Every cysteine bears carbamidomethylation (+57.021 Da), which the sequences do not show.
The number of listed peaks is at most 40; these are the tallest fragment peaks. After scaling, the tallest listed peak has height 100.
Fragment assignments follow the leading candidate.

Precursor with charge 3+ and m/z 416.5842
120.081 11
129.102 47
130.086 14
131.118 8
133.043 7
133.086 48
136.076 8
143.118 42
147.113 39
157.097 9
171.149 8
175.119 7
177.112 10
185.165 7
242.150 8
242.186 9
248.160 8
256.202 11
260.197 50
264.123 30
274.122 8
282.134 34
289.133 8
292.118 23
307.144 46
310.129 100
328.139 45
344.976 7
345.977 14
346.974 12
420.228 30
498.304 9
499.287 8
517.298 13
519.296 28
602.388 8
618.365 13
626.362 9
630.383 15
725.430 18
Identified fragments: 129.102 -> y1-H2O, 307.144 -> y2, 147.113 -> y1, 420.228 -> y3, 519.296 -> y4, 630.383 -> b6, 130.086 -> y1-NH3, 618.365 -> y5, 517.298 -> b5, 242.186 -> b2, 289.133 -> y2-H2O, 602.388 -> a6, 499.287 -> b5-H2O, 133.043 -> C(cam) immonium
Sequence: KLSTSIVVLCK - 99%
Theoretical neutral mass: 1246.7319 Da; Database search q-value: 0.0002; Protein match: Discs overgrown protein kinase (dco, O76324); Protein positions: 232-242; Precursor neutral mass: 1246.731 Da; Stretches of unproven order: K1-L2, S3-S5

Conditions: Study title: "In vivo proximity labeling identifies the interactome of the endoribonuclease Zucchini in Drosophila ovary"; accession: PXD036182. This sample is of Drosophila melanogaster origin. TurboID proximity labeling in Drosophila ovaries was used to map the proximal proteome of the piRNA biogenesis endoribonuclease Zucchini (Zuc). Biotinylated peptides from ovaries expressing Zuc-TurboID were compared with a control TurboID construct, here a nuclear export signal (NES) TurboID. The sample: material: ovary; genotype: transgenic Zucchini-TurboID; treatment: bait: Zucchini-TurboID; extract: streptavidin-enriched biotinylated peptides. Digestion enzyme: trypsin. Precursors were fragmented using HCD; instrument: Orbitrap Eclipse.